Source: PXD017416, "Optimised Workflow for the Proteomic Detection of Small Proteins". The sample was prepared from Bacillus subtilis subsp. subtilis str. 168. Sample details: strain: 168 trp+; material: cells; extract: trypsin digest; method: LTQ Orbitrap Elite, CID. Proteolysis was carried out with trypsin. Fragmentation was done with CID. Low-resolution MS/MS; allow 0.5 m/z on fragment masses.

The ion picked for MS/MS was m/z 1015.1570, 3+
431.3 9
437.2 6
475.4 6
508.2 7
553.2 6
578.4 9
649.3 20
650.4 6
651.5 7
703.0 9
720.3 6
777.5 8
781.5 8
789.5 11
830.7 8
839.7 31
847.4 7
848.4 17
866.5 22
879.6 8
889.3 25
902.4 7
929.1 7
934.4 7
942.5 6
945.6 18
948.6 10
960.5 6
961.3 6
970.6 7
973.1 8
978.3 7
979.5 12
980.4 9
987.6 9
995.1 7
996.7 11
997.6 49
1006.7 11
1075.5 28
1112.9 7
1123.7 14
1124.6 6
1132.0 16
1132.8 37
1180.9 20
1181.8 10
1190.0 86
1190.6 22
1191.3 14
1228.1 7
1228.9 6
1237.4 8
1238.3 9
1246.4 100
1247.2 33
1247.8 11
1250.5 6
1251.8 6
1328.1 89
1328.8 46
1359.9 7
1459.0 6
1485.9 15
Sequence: AGNFYLDNTGTLVTGDGYHVLN(deam)MNGGTIK - more likely than not or AGNFYLDNTGTLVTGDGYHVLNMN(deam)GGTIK - less likely
Peak identities for the first candidate: {"475.4": "y(5)", "553.2": "b(5)", "649.3": "b(6)-NH3", "650.4": "b(6)-NH3 13C", "703.0": "y(13)++", "720.3": "y(7)", "781.5": "b(7)", "839.7": "y(16)++", "889.3": "y(17)++", "945.6": "y(18)++", "948.6": "y(9)", "978.3": "b(9)-H2O", "979.5": "b(9)-NH3", "980.4": "b(9)-NH3 13C", "1075.5": "y(21)++", "1132.0": "y(22)++", "1190.0": "y(23)++", "1228.1": "b(23)++", "1246.4": "y(24)++", "1250.5": "b(12)-NH3", "1328.1": "y(25)++"}